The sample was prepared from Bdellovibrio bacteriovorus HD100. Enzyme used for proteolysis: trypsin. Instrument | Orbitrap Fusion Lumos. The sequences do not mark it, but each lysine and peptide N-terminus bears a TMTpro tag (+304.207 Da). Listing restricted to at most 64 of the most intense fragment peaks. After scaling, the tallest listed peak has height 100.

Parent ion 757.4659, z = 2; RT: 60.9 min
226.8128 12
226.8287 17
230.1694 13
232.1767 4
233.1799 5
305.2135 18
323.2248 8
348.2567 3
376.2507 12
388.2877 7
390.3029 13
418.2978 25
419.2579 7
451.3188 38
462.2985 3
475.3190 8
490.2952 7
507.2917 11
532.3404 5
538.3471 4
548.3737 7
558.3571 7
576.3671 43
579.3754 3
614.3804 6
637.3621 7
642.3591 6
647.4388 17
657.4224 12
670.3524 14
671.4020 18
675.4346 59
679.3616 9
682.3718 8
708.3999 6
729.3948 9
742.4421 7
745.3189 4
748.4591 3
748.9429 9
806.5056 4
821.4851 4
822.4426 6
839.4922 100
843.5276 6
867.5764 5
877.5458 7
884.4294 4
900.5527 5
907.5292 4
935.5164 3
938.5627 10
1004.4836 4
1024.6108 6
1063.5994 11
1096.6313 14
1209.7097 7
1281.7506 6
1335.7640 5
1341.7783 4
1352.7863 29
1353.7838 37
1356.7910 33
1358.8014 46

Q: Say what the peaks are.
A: 305.2135 (intact tag), 390.3029 (a1), 418.2978 (b1), 451.3188 (y1), 475.3190 (b2), 548.3737 (a3), 558.3571 (b3-H2O), 576.3671 (b3), 614.3804 (y2), 647.4388 (a4), 657.4224 (b4-H2O), 671.4020 (y3), 675.4346 (b4), 742.4421 (y4), 748.4591 (parent-H2O++), 839.4922 (y5), 843.5276 (b6), 900.5527 (b7), 938.5627 (y6), 1063.5994 (b8), 1096.6313 (y8)

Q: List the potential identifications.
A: LGTVPAGYK (99%)

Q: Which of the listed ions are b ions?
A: b1, b2, b3, b4, b6, b7 and b8.

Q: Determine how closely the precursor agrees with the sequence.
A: The expected m/z is 757.4653, making the error +0.8 ppm.

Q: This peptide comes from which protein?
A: Ribosomal RNA large subunit methyltransferase K/L-like methyltransferase domain-containing protein (Bd2362, Q6MKM6), residues 363 to 371.

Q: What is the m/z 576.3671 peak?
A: The identity of the m/z 576.3671 peak is b3: the first 3 residues (LGT), charge 1+.